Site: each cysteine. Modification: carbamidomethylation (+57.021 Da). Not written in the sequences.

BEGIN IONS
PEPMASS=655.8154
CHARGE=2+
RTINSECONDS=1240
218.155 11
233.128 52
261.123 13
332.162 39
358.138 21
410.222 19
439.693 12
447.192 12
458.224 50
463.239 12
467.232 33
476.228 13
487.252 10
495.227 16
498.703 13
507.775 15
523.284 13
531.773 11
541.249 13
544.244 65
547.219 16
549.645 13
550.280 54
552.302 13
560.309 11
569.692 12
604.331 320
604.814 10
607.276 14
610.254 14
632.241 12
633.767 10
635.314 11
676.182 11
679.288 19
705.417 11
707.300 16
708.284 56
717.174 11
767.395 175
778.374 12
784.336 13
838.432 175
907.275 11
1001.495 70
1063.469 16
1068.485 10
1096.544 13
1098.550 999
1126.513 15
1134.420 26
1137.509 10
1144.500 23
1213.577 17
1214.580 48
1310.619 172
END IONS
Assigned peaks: y6 at 604.33 | y7 +Y at 767.40 | y8 +A at 838.43 | y9 +Y at 1001.50 | y10 +P at 1098.55 | y11 +D at 1213.58 | b5 at 544.24 | b6 +Y at 707.30 | b10 at 1063.47 | internal PY-28 at 233.13 | internal PY at 261.12 | internal PYA at 332.16 | internal PASTT at 458.22 | internal PYAY at 495.23
Peptide: PDPYAYPASTTK 99%
Theoretical neutral mass: 1309.6190 Da
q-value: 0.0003
Protein: Long-chain fatty acid transport protein (SAMN05444388_101530, A0A1M5GR50)
Protein positions: 246-257
Organism: Flavobacterium johnsoniae
Cleavage: one end was not made by the enzyme
Order not fixed by the main ion series: P7-T10, T11-K12

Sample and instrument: The analysed material came from Flavobacterium johnsoniae. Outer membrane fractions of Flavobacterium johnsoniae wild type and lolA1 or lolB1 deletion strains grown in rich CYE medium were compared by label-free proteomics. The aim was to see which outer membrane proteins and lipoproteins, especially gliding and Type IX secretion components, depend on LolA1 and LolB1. The protease here was trypsin. Acquired on timsTOF Pro.